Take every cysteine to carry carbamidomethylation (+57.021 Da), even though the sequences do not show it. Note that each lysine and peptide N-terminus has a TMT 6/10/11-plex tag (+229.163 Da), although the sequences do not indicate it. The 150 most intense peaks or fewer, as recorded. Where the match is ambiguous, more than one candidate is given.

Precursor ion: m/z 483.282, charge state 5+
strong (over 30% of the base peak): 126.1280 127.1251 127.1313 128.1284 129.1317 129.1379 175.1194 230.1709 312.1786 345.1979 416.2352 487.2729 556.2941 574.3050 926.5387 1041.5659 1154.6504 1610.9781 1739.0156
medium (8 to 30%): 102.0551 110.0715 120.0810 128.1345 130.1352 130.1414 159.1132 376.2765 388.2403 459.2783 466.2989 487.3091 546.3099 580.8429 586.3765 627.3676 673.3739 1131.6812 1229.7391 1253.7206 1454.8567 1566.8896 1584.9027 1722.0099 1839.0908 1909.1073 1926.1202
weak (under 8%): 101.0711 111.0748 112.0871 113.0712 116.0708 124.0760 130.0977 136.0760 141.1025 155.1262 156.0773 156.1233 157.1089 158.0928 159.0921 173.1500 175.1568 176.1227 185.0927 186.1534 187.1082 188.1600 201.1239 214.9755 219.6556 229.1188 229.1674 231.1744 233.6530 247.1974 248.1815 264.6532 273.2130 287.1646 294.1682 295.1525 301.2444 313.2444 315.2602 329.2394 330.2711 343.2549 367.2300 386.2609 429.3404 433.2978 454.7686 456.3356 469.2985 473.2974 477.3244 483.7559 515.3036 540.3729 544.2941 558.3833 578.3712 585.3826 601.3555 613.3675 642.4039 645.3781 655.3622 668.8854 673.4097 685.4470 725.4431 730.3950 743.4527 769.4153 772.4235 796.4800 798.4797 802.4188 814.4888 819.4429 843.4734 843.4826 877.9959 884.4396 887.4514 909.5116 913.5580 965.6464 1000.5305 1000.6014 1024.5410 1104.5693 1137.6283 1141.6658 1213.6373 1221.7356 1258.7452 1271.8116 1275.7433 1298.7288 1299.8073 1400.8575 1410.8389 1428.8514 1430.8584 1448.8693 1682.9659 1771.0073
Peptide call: DAASVEKVLDQKEHR (99%)
Formula: C96[13C]12H181N26[15N]3O32
Calculated monoisotopic mass: 2411.3741 Da
Cleavages seen: 13 of 14
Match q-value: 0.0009
Species: Homo sapiens
Neutral mass: 2411.374 Da
Order not shown by the fragments: K12-E13
Peak identities: 175.1194 y1+, 312.1786 y2+, 798.4797 y4+, 926.5387 y5+, 1041.5659 y6+, 1154.6504 y7+, 1253.7206 y8+, 627.3676 y8++, 1610.9781 y9+, 1839.0908 y11+, 1926.1202 y12+, 345.1979 b1+, 416.2352 b2+, 487.2729 b3+, 574.3050 b4+, 673.3739 b5+, 802.4188 b6+, 1258.7452 b8+, 157.1089 y1-H2O+, 158.0928 y1-NH3+, 294.1682 y2-H2O+, 295.1525 y2-NH3+, 909.5116 y5-NH3+, 454.7686 y5-H2O++, 1024.5410 y6-NH3+, 1137.6283 y7-NH3+, 1722.0099 y10-H2O+, 1909.1073 y12-NH3+, 556.2941 b4-H2O+, 655.3622 b5-H2O+, 1141.6658 b7-H2O+, 388.2403 a2+, 459.2783 a3+, 546.3099 a4+, 645.3781 a5+, 159.1132 int SV-CO, 187.1082 int SV, 201.1239 int VE-CO, 229.1188 int VE, 469.2985 int EK-H2O, 487.3091 int EK, 586.3765 int VEK, 601.3555 int DQK, 673.4097 int SVEK, 685.4470 int VEKV, 730.3950 int DQKE, 101.0711 imm(Q), 102.0551 imm(E), 110.0715 imm(H), 112.0871 imm(R-NH3), 230.1709 intact tag, 126.1280 reporter, 127.1251 reporter, 127.1313 reporter, 128.1284 reporter, 128.1345 reporter, 129.1317 reporter, 129.1379 reporter, 130.1352 reporter, 130.1414 reporter, 111.0748 imm(H) isotope, 176.1227 y1+ isotope, 231.1744 intact tag isotope

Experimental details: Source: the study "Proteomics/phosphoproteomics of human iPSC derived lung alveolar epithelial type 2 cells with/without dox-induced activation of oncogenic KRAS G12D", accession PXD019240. The sample comes from Homo sapiens. The sample: strain: iPSC line with NKX2-1 GFP and SFTPC tdTomato reporters; material: iPSC-derived alveolar epithelial type 2 cells; genotype: doxycycline-inducible KRAS G12D in AAVS1; extract: whole proteome; tmt mix: doxycycline vs vehicle. Proteolytic enzyme: trypsin. MS instrument: Q Exactive HF-X. The software merged each recognised isotope cluster into one peak at charge 1.